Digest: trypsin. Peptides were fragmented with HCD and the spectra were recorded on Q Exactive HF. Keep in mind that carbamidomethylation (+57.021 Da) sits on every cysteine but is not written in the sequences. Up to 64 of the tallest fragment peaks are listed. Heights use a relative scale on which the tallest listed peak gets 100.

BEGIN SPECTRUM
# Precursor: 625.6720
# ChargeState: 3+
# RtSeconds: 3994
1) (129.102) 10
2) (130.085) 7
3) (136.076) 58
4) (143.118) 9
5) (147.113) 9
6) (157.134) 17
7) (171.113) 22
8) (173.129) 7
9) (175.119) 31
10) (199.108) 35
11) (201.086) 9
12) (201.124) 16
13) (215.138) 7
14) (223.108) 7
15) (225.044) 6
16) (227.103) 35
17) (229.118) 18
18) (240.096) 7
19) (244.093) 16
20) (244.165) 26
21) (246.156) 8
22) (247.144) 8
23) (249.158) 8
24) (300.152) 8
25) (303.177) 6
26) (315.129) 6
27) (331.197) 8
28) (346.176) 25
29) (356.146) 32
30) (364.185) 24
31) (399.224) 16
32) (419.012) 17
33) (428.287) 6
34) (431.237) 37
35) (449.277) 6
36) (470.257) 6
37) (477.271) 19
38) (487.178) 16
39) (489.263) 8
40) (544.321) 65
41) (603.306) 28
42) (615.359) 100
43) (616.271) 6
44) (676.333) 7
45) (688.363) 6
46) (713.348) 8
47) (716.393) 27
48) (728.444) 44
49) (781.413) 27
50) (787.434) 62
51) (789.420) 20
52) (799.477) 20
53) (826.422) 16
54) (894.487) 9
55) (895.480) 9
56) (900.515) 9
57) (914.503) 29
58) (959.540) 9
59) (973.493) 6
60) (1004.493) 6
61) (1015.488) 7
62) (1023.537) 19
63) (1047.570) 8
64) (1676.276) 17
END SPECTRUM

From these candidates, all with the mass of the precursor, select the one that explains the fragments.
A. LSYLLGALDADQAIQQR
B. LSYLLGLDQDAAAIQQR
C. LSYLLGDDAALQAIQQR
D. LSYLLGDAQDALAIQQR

Answer: D, LSYLLGDAQDALAIQQR.

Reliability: 99%
Ions assigned:
136.076,imm(Y)
143.118,int(LG-28)
171.113,int(LG)
173.129,a2
175.119,y1
201.124,b2
244.093,int(QD)
303.177,y2
315.129,int(DAQ)
346.176,b3-18
364.185,b3
399.224,int(LLGD)
431.237,y3
449.277,a4
477.271,b4
544.321,y4
615.359,y5
728.444,y6
799.477,y7
914.503,y8